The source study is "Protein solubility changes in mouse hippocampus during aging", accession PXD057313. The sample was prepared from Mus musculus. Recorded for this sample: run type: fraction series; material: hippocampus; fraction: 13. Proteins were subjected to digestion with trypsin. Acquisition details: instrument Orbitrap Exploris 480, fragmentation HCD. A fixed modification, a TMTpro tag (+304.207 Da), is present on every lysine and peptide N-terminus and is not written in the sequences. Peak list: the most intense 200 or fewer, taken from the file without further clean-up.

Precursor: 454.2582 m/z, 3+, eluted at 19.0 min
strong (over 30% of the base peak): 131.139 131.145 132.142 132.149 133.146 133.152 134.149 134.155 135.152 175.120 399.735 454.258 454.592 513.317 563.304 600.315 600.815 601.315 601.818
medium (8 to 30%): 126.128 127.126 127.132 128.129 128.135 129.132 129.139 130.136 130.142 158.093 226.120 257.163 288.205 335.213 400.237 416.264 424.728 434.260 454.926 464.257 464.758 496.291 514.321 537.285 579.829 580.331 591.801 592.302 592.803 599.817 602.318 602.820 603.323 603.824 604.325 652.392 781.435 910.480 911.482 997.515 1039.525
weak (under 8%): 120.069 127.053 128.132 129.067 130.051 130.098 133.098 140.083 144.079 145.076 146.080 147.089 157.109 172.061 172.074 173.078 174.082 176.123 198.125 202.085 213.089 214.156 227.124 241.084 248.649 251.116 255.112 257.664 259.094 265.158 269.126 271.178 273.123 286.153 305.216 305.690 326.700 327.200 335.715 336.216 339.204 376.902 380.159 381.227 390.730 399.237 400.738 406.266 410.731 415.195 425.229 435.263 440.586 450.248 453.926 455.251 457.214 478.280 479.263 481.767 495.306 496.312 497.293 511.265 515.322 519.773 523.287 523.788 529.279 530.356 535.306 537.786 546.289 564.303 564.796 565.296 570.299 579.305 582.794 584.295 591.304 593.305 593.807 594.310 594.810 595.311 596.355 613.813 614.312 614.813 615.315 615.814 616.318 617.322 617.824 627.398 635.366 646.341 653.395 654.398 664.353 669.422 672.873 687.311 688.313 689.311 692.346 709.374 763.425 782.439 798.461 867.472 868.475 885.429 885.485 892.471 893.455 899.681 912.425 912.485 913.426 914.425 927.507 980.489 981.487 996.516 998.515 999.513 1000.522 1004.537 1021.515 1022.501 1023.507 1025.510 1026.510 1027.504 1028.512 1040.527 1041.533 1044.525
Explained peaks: y1 +R 175.120; y2 +I 288.205; y3 +Q 416.264; y4 +P 513.317; y4^2 257.163; y5 +R 669.422; y5^2 335.213; y6 +E 798.461; y6^2 399.735; y7 +E 927.507; y7^2 464.257; b1 +E 434.260; b2 +E 563.304; b3 +E 692.346; b4^2 +R 424.728; b6^2 +PQ 537.285; y1-H2O 157.109; y1-NH3 158.093; y2-NH3 271.178; y3-NH3 399.237; y4-H2O 495.306; y4-NH3 496.291; y4-NH3^2 248.649; y5-NH3 652.392; y5-NH3^2 326.700; y6-NH3 781.435; y6-H2O^2 390.730; y7-NH3 910.480; a1 406.266; a2 535.306; a3 664.353; precursor^3 454.258; PQ-CO internal 198.125; PQ internal 226.120; EE-H2O internal 241.084; EE internal 259.094; ER internal 286.153; PQI internal 339.204; EER internal 415.195; ERPQ internal 511.265; intact tag 305.216; reporter ion 126.128; reporter ion 127.126; reporter ion 127.132; reporter ion 128.129; reporter ion 128.132; reporter ion 128.135; reporter ion 129.132; reporter ion 129.139; reporter ion 130.136; reporter ion 130.142; reporter ion 131.139; reporter ion 131.145; reporter ion 132.142; reporter ion 132.149; reporter ion 133.146; reporter ion 133.152; reporter ion 134.149; reporter ion 134.155; reporter ion 135.152; y1 isotope 176.123; PQ internal isotope 227.124; y4^2 isotope 257.664; y5-NH3^2 isotope 327.200; y5^2 isotope 335.715; y5^2 2nd isotope 336.216; y6^2 isotope 400.237; y6^2 2nd isotope 400.738; b4^2 isotope 425.229; b1 isotope 435.263; precursor^3 isotope 454.592; precursor^3 2nd isotope 454.926; y7^2 isotope 464.758; y4-NH3 isotope 497.293; y4 isotope 514.321; y4 2nd isotope 515.322; b6^2 isotope 537.786; b2 isotope 564.303; y5-NH3 isotope 653.395; y5-NH3 2nd isotope 654.398; y6-NH3 isotope 782.439; y7-NH3 isotope 911.482; y7-NH3 2nd isotope 912.485
Peptide call: EEERPQIR, 99%
PTMs: only the fixed ones | Calculated monoisotopic mass: 1359.7431 Da | Error: +7.1 ppm | Matched intensity: 65% | Cleavages seen: 7 of 7 | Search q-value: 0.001 | From protein: Unconventional myosin-Va (Myo5a, Q99104) | Position in protein: 1190-1197 | Order taken from the database: none